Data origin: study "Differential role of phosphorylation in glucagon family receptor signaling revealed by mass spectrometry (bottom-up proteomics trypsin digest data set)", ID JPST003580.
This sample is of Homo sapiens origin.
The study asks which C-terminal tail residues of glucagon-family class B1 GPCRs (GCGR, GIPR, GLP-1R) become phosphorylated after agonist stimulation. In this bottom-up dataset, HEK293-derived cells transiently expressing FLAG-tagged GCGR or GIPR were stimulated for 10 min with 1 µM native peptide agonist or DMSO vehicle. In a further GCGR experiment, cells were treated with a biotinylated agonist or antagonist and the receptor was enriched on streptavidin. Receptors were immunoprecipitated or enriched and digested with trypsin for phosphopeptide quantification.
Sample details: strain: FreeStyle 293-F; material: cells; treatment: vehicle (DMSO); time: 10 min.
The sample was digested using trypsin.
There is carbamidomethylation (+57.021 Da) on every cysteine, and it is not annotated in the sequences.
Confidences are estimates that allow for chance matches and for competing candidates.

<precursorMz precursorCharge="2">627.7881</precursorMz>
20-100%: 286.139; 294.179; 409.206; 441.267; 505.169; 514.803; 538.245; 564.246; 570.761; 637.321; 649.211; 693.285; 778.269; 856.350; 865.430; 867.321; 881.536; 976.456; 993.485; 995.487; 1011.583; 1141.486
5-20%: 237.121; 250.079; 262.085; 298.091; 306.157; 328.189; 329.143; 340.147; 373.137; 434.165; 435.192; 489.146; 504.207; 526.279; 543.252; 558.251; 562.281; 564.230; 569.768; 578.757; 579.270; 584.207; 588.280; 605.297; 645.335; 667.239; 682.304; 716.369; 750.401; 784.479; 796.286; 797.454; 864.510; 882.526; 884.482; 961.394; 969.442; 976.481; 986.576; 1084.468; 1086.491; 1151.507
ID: NM(+15.99)QDLVEDFK - fairly high
PTMs: oxidation on M2
Formula: C53H83N13O20S
Calculated mass: 1253.5598 Da
Explained intensity: 31%
Measured neutral mass: 1253.562 Da
Order not fixed by the main ion series: F9-K10
Ions assigned:
m/z 294.179: y2
m/z 409.206: y3
m/z 538.245: y4
m/z 637.321: y5
m/z 750.401: y6
m/z 865.430: y7
m/z 993.485: y8
m/z 570.761: y9^2
m/z 262.085: b2
m/z 505.169: b4
m/z 961.394: b8
m/z 976.456: y8-NH3
m/z 504.207: M(+15.99)QDL internal